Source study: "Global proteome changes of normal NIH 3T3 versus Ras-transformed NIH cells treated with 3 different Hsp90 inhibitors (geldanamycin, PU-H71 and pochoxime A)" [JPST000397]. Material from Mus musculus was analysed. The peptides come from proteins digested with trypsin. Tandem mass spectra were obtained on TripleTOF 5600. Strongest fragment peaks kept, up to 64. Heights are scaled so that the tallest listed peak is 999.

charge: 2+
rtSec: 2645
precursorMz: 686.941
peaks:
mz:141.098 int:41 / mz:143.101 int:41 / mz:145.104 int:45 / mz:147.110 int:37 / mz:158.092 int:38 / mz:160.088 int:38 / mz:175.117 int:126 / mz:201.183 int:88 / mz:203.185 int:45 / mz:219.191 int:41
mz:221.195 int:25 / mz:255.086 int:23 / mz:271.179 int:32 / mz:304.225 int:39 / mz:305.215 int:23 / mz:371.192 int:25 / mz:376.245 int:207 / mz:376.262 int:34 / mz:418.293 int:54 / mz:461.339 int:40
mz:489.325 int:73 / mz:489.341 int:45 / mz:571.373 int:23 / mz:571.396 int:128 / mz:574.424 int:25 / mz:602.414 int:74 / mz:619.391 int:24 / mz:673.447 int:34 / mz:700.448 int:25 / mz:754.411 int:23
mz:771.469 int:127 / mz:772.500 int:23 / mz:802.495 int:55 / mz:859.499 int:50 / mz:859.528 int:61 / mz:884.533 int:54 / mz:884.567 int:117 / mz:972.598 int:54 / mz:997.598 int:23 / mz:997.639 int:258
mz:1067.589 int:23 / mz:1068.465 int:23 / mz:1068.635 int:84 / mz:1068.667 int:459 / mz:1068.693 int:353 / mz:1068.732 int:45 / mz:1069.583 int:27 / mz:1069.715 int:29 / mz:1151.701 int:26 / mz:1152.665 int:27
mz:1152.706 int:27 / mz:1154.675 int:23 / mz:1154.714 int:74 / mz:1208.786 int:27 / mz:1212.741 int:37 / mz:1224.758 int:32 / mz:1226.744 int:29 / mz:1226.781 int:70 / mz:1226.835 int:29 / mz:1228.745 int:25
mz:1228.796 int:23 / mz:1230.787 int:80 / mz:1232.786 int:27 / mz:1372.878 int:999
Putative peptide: (itraq8)-ALLAEGIILR (prob. 0.99)
Bond coverage: 8 of 9
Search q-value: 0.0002
Protein: Small ribosomal subunit protein mS23 (Mrps23, Q8VE22)
Taxon: Mus musculus
Neutral mass: 1371.867 Da
Order not fixed by the main ion series: none
Marked peaks: 175.117 -> y1 | 571.396 -> y5 | 700.448 -> y6 | 771.469 -> y7 | 884.567 -> y8 | 997.639 -> y9 | 376.245 -> b1 | 489.341 -> b2 | 602.414 -> b3 | 673.447 -> b4 | 802.495 -> b5 | 859.528 -> b6 | 972.598 -> b7 | 158.092 -> y1-NH3 | 271.179 -> y2-NH3 | 461.339 -> a2 | 574.424 -> a3 | 1372.878 -> prec | 371.192 -> int. LAEG